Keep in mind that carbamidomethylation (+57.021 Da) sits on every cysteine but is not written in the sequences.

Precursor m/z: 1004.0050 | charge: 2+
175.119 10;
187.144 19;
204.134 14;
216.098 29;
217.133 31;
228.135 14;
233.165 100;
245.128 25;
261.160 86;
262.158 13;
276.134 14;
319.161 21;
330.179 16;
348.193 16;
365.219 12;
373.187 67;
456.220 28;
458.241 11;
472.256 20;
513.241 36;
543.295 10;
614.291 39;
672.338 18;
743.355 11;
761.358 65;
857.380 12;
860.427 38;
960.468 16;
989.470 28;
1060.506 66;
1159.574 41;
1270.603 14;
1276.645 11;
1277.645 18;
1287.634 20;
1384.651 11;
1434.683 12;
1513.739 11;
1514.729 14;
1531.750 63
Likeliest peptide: FLSQPFQVAEVFTGHDGK (very strong, 99%)
Monoisotopic mass: 2005.9898 Da
Matched intensity: 87%
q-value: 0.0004
Observed mass: 2005.995 Da
Residues whose order the peaks leave open: F1-L2, P5-F6, G17-K18
Explained peaks:
175.119 10 none;
187.144 19 none;
204.134 14 y2;
216.098 29 internal-SQ;
217.133 31 internal-PF-CO;
228.135 14 internal-QV;
233.165 100 a2;
245.128 25 internal-PF;
261.160 86 b2;
262.158 13 none;
276.134 14 internal-FQ;
319.161 21 y3;
330.179 16 b3-H2O;
348.193 16 b3;
365.219 12 none;
373.187 67 internal-QPF;
456.220 28 y4;
458.241 11 b4-H2O;
472.256 20 internal-PFQV;
513.241 36 y5;
543.295 10 internal-PFQVA;
614.291 39 y6;
672.338 18 internal-PFQVAE;
743.355 11 none;
761.358 65 y7;
857.380 12 none;
860.427 38 y8;
960.468 16 none;
989.470 28 y9;
1060.506 66 y10;
1159.574 41 y11;
1270.603 14 y12-NH3;
1276.645 11 none;
1277.645 18 none;
1287.634 20 y12;
1384.651 11 none;
1434.683 12 none;
1513.739 11 y14-H2O;
1514.729 14 y14-NH3;
1531.750 63 y14

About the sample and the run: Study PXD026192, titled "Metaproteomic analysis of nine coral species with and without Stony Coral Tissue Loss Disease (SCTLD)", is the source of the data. Experimental condition: organism: Meandrina meandrites; material: coral nubbin (tissue with skeleton). Enzyme: trypsin. Measured on Orbitrap Fusion Lumos.